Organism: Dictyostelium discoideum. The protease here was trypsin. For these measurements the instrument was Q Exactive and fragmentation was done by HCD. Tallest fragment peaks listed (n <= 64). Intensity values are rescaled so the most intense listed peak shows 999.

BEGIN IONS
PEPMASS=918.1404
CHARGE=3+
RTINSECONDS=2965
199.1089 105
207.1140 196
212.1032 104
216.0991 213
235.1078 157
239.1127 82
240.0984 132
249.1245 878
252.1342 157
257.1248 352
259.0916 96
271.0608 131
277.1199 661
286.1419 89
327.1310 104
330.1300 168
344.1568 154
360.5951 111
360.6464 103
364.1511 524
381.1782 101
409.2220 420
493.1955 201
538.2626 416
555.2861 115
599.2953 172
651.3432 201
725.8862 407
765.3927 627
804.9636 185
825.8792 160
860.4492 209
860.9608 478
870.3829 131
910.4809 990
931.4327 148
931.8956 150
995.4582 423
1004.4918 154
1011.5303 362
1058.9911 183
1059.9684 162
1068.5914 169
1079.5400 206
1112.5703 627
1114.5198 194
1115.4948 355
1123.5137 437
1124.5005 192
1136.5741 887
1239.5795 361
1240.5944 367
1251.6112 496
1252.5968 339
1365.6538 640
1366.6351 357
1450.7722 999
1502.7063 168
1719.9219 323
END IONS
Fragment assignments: a2+ at 207.1140; b2+ at 235.1078; int. GVE at 286.1419; int. AEE at 330.1300; b3+ at 364.1511; b4+ at 493.1955; y5+ at 599.2953; y13++ at 725.8862; y16++ at 860.4492; y8+ at 910.4809; y9+ at 1011.5303; y10+ at 1112.5703; y13+ at 1450.7722; y16+ at 1719.9219
Peptide: YAEEIAAGVEPTAPLQTTPTIHDTAR
Match confidence: highly likely, 90%
Next best: none close
PTMs: none; Formula: C120H190N32O42; Cleavages seen: 9 of 25; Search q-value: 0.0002; From protein: Probable arginine--tRNA ligase, cytoplasmic (argS1, Q558Z0); Neutral mass: 2751.399 Da